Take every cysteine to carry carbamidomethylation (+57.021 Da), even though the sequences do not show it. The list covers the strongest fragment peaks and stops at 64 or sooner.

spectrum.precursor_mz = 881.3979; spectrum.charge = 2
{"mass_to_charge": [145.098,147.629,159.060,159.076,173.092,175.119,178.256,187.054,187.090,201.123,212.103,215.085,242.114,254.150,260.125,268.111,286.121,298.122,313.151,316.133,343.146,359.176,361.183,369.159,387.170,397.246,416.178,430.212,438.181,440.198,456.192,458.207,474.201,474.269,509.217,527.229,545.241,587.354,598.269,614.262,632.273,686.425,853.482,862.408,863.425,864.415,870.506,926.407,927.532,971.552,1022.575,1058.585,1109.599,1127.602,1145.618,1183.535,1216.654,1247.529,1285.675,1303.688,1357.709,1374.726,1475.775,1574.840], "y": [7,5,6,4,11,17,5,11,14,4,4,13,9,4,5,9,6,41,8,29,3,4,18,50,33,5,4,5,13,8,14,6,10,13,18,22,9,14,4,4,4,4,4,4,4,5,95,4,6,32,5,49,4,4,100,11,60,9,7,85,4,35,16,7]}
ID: TAENVGTYFGAM(+15.99)EEAR
Reliability: high, 90%
Other candidates: nothing close
Modified residues: oxidation on M12
Formula: C74H112N20O28S
Calculated mass: 1760.7676 Da
Share of listed intensity explained: 7%
Observed mass: 1760.781 Da
Peaks accounted for:
- 175.119: y1
- 173.092: b2
- 1183.535: y11-CH4SO
- 1247.529: y11
- 545.241: y9^2+
- 145.098: a2
- 926.407: y8
- 862.408: y8-CH4SO
- 416.178: b4

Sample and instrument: Organism(s): Moorella thermoacetica ATCC 39073. Experimental condition: strain: ATCC 39073. The digestion used trypsin. The spectra come from Orbitrap Fusion Lumos, and fragmentation was by HCD.